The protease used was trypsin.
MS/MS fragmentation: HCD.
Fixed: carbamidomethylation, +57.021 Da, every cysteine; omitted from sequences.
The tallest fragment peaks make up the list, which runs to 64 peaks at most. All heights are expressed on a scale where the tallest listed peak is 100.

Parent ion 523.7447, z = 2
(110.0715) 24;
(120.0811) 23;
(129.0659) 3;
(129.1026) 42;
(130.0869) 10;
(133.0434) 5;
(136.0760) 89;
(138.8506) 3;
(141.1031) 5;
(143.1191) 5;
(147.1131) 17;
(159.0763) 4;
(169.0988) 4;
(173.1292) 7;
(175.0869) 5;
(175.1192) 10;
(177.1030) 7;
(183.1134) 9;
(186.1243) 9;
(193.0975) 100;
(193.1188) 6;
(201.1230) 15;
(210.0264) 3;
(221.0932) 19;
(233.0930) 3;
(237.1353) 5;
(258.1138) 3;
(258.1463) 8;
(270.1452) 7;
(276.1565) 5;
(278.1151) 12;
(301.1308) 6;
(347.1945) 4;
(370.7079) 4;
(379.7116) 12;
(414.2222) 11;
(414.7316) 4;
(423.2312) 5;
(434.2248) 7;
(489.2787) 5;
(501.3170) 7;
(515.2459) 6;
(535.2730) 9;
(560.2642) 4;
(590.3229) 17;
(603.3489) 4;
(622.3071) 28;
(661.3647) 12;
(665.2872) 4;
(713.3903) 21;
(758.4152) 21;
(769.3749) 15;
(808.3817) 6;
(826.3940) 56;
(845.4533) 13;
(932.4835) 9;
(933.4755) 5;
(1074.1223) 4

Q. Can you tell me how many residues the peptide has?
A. The peptide has 10 residues.

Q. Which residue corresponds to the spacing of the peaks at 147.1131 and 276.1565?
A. Observed difference: 129.0434. Matching residue: glutamate (E). Residue mass: 129.0426.

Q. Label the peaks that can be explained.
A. 147.11 [y_1], 276.16 [y_2], 347.19 [y_3], 434.22 [y_4], 535.27 [y_5], 622.31 [y_6], 769.37 [y_7], 826.39 [y_8], 221.09 [b_2], 278.12 [b_3], 129.10 [y_1-H2O], 130.09 [y_1-NH3], 258.15 [y_2-H2O], 808.38 [y_8-H2O], 193.10 [a_2], 159.08 [internal-SA], 120.08 [Imm-F], 136.08 [Imm-Y]

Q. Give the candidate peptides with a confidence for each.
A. GYGFSTSAEK [99%]

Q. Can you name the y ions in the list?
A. y1, y2, y3, y4, y5, y6, y7 and y8.

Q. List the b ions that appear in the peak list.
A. b2 and b3.

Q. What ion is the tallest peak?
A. The signal at m/z 193.0975 corresponds to a_2, namely the first 2 residues (GY), charge 1+, minus CO.

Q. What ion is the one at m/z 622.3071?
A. The ion y_6 accounts for m/z 622.3071: the last 6 residues (STSAEK), charge 1+.